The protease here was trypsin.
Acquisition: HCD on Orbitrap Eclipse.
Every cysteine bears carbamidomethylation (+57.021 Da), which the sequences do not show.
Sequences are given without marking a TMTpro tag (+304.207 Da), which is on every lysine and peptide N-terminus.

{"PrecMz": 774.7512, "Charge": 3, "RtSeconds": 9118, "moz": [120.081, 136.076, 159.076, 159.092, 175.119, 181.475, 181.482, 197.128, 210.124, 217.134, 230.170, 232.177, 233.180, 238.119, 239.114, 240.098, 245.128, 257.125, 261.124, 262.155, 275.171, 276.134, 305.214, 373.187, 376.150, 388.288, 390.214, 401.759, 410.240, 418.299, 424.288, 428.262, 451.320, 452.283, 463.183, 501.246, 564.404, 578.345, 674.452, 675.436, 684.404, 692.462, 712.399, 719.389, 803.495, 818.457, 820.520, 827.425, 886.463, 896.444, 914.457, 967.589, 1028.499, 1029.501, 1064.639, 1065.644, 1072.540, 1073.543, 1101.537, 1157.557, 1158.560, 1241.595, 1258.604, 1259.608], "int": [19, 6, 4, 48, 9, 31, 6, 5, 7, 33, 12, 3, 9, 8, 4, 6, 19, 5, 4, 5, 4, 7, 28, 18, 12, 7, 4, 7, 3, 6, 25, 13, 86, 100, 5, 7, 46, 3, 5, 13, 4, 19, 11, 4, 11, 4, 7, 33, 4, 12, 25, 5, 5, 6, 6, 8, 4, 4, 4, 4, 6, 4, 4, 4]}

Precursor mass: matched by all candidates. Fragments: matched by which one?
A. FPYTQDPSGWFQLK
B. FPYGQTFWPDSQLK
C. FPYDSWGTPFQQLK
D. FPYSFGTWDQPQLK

Candidate C.

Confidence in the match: secure, 99%
Peak annotations: F immonium = 120.081, Y immonium = 136.076, int(GT) = 159.076, W immonium = 159.092, int(PF-CO) = 217.134, int(PF) = 245.128, int(QQ) = 257.125, int(PY) = 261.124, int(FQ) = 276.134, whole tag = 305.214, int(PFQ) = 373.187, int(PYD) = 376.150, a1 = 424.288, y1 = 451.320, b1 = 452.283, int(PYDS) = 463.183, int(PFQQ) = 501.246, y2 = 564.404, y3-H2O = 674.452, y3-NH3 = 675.436, a3 = 684.404, y3 = 692.462, b3 = 712.399, y4-NH3 = 803.495, y4 = 820.520, b4 = 827.425, a5 = 886.463, b5-H2O = 896.444, b5 = 914.457, y5 = 967.589, y6 = 1064.639, y6 iso1 = 1065.644, b7 = 1157.557, b7 iso1 = 1158.560, b8 = 1258.604, b8 iso1 = 1259.608